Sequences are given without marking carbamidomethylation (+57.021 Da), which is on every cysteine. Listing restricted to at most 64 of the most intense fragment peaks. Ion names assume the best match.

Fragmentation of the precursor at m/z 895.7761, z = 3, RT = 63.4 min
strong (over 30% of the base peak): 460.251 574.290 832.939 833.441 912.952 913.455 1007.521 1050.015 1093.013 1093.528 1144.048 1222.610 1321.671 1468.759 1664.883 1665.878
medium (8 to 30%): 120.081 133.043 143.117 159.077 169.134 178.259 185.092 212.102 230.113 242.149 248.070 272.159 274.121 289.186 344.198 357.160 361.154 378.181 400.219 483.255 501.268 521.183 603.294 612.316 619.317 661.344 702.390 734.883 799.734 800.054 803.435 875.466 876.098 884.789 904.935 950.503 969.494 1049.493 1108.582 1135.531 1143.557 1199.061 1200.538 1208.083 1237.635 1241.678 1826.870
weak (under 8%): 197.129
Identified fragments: 833.441 = y15++ 13C | 832.939 = y15++ | 1222.610 = y11+ | 913.455 = y16++ 13C | 1665.878 = y15+ 13C | 1664.883 = y15+ | 460.251 = y4+ | 1468.759 = y13+ | 1321.671 = y12+ | 912.952 = y16++ | 574.290 = y5+ | 1007.521 = y9+ | 1093.013 = y19++ | 272.159 = b3+ | 1143.557 = y20++ | 1108.582 = y10+ | 969.494 = y17++ | 734.883 = y13++ | 400.219 = b4+ | 344.198 = int(PVF) | 242.149 = int(IQ) | 803.435 = y7+ | 702.390 = y6+ | 661.344 = y12++ | 169.134 = int(PV-CO) | 274.121 = int(CL) | 357.160 = int(CPV) | 159.077 = b2+ | 1199.061 = y21-NH3++ | 950.503 = y8+ | 230.113 = int(QT) | 120.081 = imm. F | 133.043 = imm. C(cam) | 361.154 = int(SCL) | 521.183 = int(SCLC) | 483.255 = b5-H2O+ | 603.294 = y11-NH3++ | 185.092 = int(PS) | 1200.538 = b11-NH3+ | 248.070 = int(SC) | 501.268 = b5+ | 212.102 = int(NP) | 197.129 = int(PV)
Best candidate: TGIQTSCLCPVFVNTGFTKNPSTR
Match confidence: very strong
Alternatives: none found
Chemical formula: C115H185N33O37S2
Calculated mass: 2684.3051 Da
Precursor error: +0.5 ppm
Bonds covered: 17 of 23
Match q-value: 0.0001
Stretches of unproven order: T1-G2, S6-C7, P10-V11, P21-R24

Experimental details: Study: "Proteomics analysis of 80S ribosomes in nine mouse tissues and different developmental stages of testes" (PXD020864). The analysed material came from Mus musculus. Recorded for this sample: material: liver; time: adult; extract: 80S ribosome (monosome) proteins. Protease for the digest: trypsin. The peptide ions were fragmented by HCD; the mass spectrometer was Orbitrap Fusion Lumos.